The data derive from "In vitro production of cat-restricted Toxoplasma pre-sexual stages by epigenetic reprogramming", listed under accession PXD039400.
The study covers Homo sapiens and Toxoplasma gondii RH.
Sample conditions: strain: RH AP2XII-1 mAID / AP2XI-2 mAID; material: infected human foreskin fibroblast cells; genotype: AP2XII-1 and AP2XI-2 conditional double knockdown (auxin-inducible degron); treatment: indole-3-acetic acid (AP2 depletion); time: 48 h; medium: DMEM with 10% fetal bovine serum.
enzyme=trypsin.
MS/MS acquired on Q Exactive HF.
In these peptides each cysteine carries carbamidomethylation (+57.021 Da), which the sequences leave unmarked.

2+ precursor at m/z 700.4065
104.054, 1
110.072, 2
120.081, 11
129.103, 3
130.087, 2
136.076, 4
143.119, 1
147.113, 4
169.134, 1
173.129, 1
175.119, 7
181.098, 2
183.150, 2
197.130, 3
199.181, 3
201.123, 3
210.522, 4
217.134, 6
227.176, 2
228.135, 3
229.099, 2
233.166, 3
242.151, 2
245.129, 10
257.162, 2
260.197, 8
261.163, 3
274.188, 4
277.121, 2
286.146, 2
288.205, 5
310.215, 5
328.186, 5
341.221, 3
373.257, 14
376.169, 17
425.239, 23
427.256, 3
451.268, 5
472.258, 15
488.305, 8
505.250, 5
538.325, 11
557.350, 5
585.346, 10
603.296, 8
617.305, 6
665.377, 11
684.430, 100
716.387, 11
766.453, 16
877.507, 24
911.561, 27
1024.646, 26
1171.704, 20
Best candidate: MPFINIPVLDIK (0.99)
Modifications: none; Elemental formula: C67H110N14O16S; Theoretical neutral mass: 1398.7945 Da; Mass error: +2.8 ppm; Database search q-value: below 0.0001; Protein: Reversion-inducing cysteine-rich protein with Kazal motifs (RECK, O95980); Organism: Homo sapiens; Measured neutral mass: 1398.798 Da; Stretches of unproven order: M1-P2, P7-V8, L9-D10
Identified fragments:
- y1, 147.113
- y2, 260.197
- y4, 488.305
- y6, 684.430
- y8, 911.561
- y9, 1024.646
- y10, 1171.704
- b2, 229.099
- b3, 376.169
- b5, 603.296
- b6, 716.387
- y1-H2O, 129.103
- y1-NH3, 130.087
- PV-CO internal, 169.134
- PV internal, 197.130
- PF-CO internal, 217.134
- IN internal, 228.135
- PF internal, 245.129
- IPV internal, 310.215
- VLD internal, 328.186
- INI internal, 341.221
- PVLD internal, 425.239
- PFIN internal, 472.258
- PVLDI internal, 538.325
- immonium M, 104.054
- immonium F, 120.081